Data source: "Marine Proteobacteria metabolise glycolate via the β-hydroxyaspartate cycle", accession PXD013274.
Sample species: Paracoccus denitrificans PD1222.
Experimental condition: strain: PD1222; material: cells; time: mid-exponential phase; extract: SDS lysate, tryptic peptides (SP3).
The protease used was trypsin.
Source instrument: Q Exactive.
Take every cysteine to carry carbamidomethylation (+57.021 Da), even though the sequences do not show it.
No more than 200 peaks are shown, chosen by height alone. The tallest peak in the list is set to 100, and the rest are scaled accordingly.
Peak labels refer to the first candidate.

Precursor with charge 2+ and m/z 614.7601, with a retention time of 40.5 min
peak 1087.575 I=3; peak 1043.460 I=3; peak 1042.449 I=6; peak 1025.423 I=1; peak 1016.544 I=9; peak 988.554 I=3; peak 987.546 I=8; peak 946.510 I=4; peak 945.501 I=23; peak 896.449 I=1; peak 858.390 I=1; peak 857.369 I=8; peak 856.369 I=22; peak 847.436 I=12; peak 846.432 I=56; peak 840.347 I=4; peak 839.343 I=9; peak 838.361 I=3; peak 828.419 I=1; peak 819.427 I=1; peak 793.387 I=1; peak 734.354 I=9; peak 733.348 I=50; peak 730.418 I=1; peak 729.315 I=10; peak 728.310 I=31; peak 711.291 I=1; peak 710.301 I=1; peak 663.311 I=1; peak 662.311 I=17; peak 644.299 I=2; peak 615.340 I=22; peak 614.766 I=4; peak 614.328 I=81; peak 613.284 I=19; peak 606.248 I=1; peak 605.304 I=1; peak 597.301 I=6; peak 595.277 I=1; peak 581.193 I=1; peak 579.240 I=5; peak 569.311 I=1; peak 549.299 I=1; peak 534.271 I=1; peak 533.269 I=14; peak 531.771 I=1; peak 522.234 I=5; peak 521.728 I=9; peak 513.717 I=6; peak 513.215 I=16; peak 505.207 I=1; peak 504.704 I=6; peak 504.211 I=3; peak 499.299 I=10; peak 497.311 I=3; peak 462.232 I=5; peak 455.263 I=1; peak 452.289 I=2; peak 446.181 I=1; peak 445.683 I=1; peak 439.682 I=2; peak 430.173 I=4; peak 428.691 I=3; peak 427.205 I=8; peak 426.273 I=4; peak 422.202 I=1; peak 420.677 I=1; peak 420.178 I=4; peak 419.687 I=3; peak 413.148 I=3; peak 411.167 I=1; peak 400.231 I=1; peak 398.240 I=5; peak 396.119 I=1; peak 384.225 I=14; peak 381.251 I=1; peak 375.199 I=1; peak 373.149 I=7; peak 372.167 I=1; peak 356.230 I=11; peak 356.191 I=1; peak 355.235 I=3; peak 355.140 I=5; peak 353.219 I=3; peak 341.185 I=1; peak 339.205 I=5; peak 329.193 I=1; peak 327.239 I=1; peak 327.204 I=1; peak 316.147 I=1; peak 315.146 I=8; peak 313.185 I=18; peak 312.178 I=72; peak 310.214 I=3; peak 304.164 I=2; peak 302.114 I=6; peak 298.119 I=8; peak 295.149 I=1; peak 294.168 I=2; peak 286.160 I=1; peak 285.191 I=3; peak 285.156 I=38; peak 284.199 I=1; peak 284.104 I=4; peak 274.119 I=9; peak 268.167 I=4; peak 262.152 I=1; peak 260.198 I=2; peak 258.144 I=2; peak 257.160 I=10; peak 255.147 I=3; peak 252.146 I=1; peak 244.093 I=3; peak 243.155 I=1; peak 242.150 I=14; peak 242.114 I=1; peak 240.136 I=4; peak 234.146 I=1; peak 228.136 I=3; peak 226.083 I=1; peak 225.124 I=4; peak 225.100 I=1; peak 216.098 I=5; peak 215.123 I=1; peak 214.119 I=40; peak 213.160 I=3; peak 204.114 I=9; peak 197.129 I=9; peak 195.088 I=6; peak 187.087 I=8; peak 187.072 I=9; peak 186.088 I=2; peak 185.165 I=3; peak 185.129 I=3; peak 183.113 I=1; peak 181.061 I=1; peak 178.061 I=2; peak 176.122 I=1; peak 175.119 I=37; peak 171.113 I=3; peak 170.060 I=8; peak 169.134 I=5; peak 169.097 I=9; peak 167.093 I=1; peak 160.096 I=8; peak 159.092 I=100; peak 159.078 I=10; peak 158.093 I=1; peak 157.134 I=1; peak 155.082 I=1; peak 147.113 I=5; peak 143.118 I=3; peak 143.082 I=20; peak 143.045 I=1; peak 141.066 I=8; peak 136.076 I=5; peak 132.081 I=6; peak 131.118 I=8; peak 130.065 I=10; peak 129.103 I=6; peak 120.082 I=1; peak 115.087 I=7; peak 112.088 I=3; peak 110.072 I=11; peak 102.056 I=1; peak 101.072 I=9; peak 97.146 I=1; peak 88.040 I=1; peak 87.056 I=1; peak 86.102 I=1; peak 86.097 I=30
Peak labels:
159.092 → immonium W
312.178 → y2
175.119 → y1
728.310 → y5
856.369 → y6
313.185 → y2 isotope
513.215 → y7-NH3++
110.072 → immonium H
729.315 → y5 isotope
159.078 → a2
101.072 → immonium Q
187.072 → b2
521.728 → y7++
839.343 → y6-NH3
857.369 → y6 isotope
160.096 → immonium W isotope
427.205 → y3
373.149 → b3
513.717 → y7-NH3++ isotope
1042.449 → y7
355.140 → b3-H2O
522.234 → y7++ isotope
579.240 → y8++
430.173 → DWQ internal
840.347 → y6-NH3 isotope
420.178 → y6-NH3++
838.361 → y6-H2O
428.691 → y6++
112.088 → immonium R-NH3
1043.460 → y7 isotope
419.687 → y6-H2O++
294.168 → y2-H2O
711.291 → y5-NH3
420.677 → y6-NH3++ isotope
158.093 → y1-NH3
1025.423 → y7-NH3
595.277 → y4-H2O
710.301 → y5-H2O
606.248 → p-NH3++
88.040 → immonium D
295.149 → y2-NH3
176.122 → y1 isotope
ID: ADWQDWDHR (prob. 99%)
PTMs: none; Formula: C54H69N17O17; Monoisotopic mass: 1227.5057 Da; Precursor error: -0.1 ppm; Bonds covered: 7 of 8; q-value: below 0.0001; From protein: DUF934 domain-containing protein (Pden_0657, A1AZS5); Position in protein: 110-118; Species: Paracoccus denitrificans
Probably co-isolated: AAAAVLAEASAER [z=2] - b2 143.082, b3 214.119, b4 285.156, y2 304.164, y3 375.199, b5 384.225, y4 462.232, b6 497.311, y5 533.269, y6 662.311, y7 733.348, y8 846.432, y9 945.501, y10 1016.544, y11 1087.575